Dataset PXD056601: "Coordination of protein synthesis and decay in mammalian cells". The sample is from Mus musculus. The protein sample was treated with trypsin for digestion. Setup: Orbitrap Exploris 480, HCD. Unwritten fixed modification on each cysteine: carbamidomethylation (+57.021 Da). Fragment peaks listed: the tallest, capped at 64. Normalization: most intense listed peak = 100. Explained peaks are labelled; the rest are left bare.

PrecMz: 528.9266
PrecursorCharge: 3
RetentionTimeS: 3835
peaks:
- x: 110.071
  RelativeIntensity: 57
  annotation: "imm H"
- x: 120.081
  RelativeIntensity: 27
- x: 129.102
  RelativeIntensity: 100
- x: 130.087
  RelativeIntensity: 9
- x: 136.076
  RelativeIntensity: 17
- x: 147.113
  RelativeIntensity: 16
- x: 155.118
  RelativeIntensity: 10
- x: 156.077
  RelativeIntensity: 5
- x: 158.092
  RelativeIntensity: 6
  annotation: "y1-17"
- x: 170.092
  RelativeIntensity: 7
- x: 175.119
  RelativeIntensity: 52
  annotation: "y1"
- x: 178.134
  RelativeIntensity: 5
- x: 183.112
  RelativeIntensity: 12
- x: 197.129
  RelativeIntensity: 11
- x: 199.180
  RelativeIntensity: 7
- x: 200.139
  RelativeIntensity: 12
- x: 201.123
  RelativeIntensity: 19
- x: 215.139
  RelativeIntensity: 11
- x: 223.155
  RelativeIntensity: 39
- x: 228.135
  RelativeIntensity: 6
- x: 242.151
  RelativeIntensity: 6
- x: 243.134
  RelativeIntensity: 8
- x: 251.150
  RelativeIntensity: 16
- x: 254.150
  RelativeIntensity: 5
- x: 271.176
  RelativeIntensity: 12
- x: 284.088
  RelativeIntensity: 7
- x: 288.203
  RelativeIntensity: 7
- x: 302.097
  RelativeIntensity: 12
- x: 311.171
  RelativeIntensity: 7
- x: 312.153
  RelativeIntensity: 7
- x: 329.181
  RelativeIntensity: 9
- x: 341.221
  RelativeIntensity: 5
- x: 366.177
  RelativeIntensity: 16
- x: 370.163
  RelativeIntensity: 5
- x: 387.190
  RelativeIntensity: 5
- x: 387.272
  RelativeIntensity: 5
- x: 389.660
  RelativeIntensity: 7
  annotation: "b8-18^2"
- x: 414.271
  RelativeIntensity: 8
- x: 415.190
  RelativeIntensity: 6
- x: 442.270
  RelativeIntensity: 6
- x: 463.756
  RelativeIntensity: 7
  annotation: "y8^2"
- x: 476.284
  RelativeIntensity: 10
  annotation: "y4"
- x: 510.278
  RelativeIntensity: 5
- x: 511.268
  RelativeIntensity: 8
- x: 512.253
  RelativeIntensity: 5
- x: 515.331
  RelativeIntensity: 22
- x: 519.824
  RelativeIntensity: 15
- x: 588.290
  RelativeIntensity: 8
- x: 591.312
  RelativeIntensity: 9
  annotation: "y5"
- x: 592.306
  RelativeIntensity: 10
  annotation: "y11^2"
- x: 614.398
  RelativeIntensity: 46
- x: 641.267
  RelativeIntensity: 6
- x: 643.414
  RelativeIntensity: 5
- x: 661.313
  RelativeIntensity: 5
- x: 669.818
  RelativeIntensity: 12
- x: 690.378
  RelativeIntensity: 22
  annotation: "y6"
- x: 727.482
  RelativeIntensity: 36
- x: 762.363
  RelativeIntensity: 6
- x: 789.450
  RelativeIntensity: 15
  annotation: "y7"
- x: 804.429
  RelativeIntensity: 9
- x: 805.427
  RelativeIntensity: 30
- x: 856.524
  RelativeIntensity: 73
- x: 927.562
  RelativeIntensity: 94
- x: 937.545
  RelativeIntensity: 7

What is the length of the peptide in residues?
It contains 15 residues.

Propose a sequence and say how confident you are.
QDSAAGEHVVDLSTR
Confidence: secure, 99%

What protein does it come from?
Biorientation of chromosomes in cell division protein 1-like 1 (Bod1l, E9Q6J5), residues 1421 to 1435.